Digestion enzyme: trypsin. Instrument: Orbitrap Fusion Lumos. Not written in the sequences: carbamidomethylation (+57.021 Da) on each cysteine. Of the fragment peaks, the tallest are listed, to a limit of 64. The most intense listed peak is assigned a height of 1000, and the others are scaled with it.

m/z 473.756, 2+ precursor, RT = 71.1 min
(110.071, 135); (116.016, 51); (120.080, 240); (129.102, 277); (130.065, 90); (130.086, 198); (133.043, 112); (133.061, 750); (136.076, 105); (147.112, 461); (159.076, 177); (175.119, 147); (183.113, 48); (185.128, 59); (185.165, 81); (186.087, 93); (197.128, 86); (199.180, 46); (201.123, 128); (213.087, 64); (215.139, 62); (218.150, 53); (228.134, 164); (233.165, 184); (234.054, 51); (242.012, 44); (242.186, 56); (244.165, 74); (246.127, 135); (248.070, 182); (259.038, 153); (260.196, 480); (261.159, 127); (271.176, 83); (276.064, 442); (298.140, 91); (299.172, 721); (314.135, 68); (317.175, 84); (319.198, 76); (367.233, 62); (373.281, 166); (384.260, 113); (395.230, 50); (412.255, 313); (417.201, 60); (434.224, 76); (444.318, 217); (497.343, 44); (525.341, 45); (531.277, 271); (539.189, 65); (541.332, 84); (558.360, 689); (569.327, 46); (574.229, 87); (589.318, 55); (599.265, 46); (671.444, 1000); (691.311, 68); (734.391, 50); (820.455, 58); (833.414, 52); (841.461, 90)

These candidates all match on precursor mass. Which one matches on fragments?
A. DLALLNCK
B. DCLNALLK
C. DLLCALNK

Best fit: B
How many b and y ions does each candidate match? 1 for A, 8 for B and 2 for C.

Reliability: confident
Assignments:
mz,ion
129.102,y1-H2O+
130.086,y1-NH3+
133.043,immonium C(cam)
147.112,y1+
242.186,y2-H2O+
248.070,a2+
260.196,y2+
276.064,b2+
299.172,internal-LNA
373.281,y3+
412.255,internal-LNAL
444.318,y4+
541.332,y5-NH3+
558.360,y5+
574.229,b5+
671.444,y6+